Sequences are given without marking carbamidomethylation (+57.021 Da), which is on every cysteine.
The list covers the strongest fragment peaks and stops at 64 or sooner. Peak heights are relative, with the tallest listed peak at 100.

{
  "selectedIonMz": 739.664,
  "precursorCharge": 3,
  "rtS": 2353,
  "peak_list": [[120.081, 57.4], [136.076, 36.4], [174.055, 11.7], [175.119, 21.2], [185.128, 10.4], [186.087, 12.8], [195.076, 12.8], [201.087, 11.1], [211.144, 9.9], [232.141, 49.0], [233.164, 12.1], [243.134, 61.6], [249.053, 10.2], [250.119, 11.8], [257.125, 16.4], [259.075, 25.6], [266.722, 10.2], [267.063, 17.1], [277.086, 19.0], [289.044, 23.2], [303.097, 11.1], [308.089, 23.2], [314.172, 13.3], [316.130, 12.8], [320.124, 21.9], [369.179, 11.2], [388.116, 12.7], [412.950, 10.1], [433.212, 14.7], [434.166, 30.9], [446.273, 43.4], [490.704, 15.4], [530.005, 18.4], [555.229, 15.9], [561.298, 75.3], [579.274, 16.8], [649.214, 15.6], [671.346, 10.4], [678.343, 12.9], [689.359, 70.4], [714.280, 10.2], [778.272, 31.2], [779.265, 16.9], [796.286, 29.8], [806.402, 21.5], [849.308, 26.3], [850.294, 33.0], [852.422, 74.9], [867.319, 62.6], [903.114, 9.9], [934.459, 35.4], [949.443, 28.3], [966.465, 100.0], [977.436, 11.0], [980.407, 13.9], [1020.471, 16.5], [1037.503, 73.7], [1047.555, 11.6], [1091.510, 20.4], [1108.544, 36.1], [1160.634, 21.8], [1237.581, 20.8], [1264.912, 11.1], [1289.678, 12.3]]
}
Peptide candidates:
#1 EM(ox)EENFALEAANYQDTIGR - 99%
Modifications: oxidation on M2 | Chemical formula: C93H141N25O36S | Calculated monoisotopic mass: 2215.9692 Da | Intensity explained: 69% | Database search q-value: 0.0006 | Observed mass: 2215.970 Da | Residues whose order the peaks leave open: E1-M2, E3-N5, T16-I17
Peaks accounted for: y1 +R at 175.119, y2 +G at 232.141, y4 +TI at 446.273, y5 +D at 561.298, y6 +Q at 689.359, y7 +Y at 852.422, y8 +N at 966.465, y9 +A at 1037.503, y10 +A at 1108.544, y11 +E at 1237.581, b2 +EM(ox) at 277.086, b5 +EEN at 649.214, b6 +F at 796.286, b7 +A at 867.319, b8 +L at 980.407, y6-H2O at 671.346, y8-NH3 at 949.443, y9-NH3 at 1020.471, y10-NH3 at 1091.510, b2-H2O at 259.075, b3-H2O at 388.116, b6-H2O at 778.272, b7-H2O at 849.308, b7-NH3 at 850.294, internal-AL at 185.128, internal-AN at 186.087, internal-EA at 201.087, internal-LE at 243.134, internal-AAN at 257.125, internal-ALE at 314.172, F immonium at 120.081, Y immonium at 136.076

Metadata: The analysed material came from Mus musculus. Conditions of this sample: strain: N2a; material: cell lysate; treatment: IgG control pull-down; medium: DMEM with 10% fetal bovine serum; extract: co-immunoprecipitation, in-gel trypsin digest. The peptides result from digestion with trypsin. Instrument: Q Exactive (fragmentation by HCD).